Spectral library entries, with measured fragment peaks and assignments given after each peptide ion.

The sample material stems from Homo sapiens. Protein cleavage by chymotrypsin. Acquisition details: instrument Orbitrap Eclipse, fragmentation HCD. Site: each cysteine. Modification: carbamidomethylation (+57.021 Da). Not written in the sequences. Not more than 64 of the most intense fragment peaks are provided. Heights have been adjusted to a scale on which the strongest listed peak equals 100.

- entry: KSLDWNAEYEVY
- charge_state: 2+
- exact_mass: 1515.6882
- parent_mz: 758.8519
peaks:
120.081/11 129.102/23 136.075/76(Imm-Y) 148.647/30 155.081/9
159.092/12(Imm-W) 165.054/18 169.133/9 173.128/9(internal SL-CO) 182.081/46(y1)
183.149/11 197.128/13 199.180/11 200.139/11 201.123/19(internal SL)
211.144/15 228.134/8 229.155/16 274.122/12 281.150/27(y2)
293.114/35(internal EY) 299.062/26 313.188/15 317.146/12 359.029/16
364.199/12 376.223/23 382.209/10 388.220/10 399.206/12(b7-H2O^2+)
416.215/28 417.218/31 428.235/9 440.198/31 444.246/12(b4)
456.228/11 484.310/10 485.315/15 497.219/25 530.302/13
548.258/27 582.307/20 592.292/47 605.282/13 610.301/36
630.326/13(b5) 702.335/12 718.864/8 724.319/15 741.350/13
744.365/15(b6) 802.393/12 815.405/28(b7) 900.394/10 927.429/10(b8-NH3)
944.449/100(b8) 1090.498/10 1107.511/50(b9) 1162.530/9 1197.609/9
1218.543/12(b10-H2O) 1219.537/13(b10-NH3) 1236.552/95(b10) 1335.625/9(b11)
END
Certainty: 0.99

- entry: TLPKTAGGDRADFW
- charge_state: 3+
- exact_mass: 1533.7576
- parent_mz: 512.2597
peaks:
120.081/25(Imm-F) 129.102/42 132.102/6 136.076/19 143.118/10
156.077/24 159.092/19(Imm-W) 166.086/18 173.092/6 173.128/9
181.557/7 182.081/9 185.165/7 187.144/100(a2) 188.071/49
197.129/9(b2-H2O) 205.097/14(y1) 215.139/23(b2) 226.119/7 226.155/27
327.130/8 327.203/6(internal PKT) 328.134/9 354.177/28 377.254/8
441.211/17 453.210/6 470.302/9 484.259/10 484.329/8
485.242/20 498.303/9 544.777/7 545.280/7 558.775/11
567.296/10 592.308/9(b12^2+) 611.388/10 612.292/7(y11^2+) 627.275/21
660.818/11(y12^2+) 661.323/12(y12^2+ iso1) 668.409/70 680.382/15 695.407/10
708.453/6 738.304/8 744.328/15 753.497/16 756.318/13
781.490/29 808.416/8 809.422/22 812.358/11 823.444/15
894.514/8 910.475/18 923.400/12(y8) 969.475/11 994.436/18(y9)
1077.475/7(y10-H2O) 1078.471/8(y10-H2O iso1) 1095.482/51(y10) 1116.536/7
END
Certainty: 0.99

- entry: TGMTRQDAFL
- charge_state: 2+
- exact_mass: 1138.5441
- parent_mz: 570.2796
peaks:
120.080/69(Imm-F) 129.102/17 131.081/3(a2) 132.102/17(y1) 136.075/11
159.076/9(b2) 169.133/6 173.128/4 181.564/5 182.081/6
183.149/4 197.128/14 201.123/6 229.154/25 230.113/4
242.150/7 263.139/12 279.134/5 279.170/25(y2) 328.223/19
329.226/26 386.674/3(b7-H2O^2+) 395.680/10(b7^2+) 417.201/5 422.193/7(b8-H2O^2+)
431.199/4(b8^2+) 482.226/3 490.736/5 501.244/5(internal TRQD) 514.276/3
542.329/4 547.267/7(b5) 553.296/5 572.280/5 606.333/4
620.333/6 628.844/7 632.284/4 635.381/3 636.386/4
670.364/9 675.325/4(b6) 675.849/3 676.342/3 684.362/27
689.304/6 703.323/6 718.383/6 726.906/33 730.350/6
740.903/11 749.394/4(y6) 760.342/8 772.346/4(b7-H2O) 773.337/3
777.378/5 790.352/66(b7) 833.395/11(a8) 843.382/4(b8-H2O) 850.438/15(y7)
861.389/100(b8) 980.463/19(a9) 1008.458/35(b9) 1038.506/8(y9)
END
Certainty: 0.99

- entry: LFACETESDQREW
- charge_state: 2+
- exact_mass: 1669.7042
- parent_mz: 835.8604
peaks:
120.081/50(Imm-F) 129.102/11 133.043/12(Imm-C(cam)) 159.092/7(Imm-W) 159.113/7
181.561/11 187.108/21 188.071/8 191.118/8(internal FA-CO) 199.181/8
204.080/9(internal AC-CO) 205.097/7(y1) 215.049/8 216.098/15 219.112/7(internal FA)
230.114/7 232.075/22(internal AC) 233.165/100(a2) 247.111/8 261.160/77(b2)
270.108/8 286.176/11 290.081/16(internal CE) 301.152/16 329.182/21
332.197/24(b3) 355.235/7 361.119/12(internal ACE) 373.120/8(internal CET-H2O) 379.144/10(internal FAC)
391.129/9(internal CET) 442.271/11 490.241/16(y3) 571.269/7 591.211/9
592.204/13 600.289/7(y4-H2O) 601.274/12(y4-NH3) 618.300/83(y4) 632.285/7
634.272/7 652.276/28 733.329/17(y5) 759.402/7 760.399/9
820.358/56(y6) 888.451/8 889.436/8 931.393/9(y7-H2O) 949.402/42(y7)
1003.466/8 1004.472/9 1050.448/83(y8) 1161.480/16(y9-H2O) 1179.490/62(y9)
1230.609/7 1237.583/15 1238.583/24 1322.502/9(y10-NH3) 1339.519/58(y10)
1393.556/8 1410.554/86(y11) 1557.643/9 1558.639/10
END
Certainty: 0.99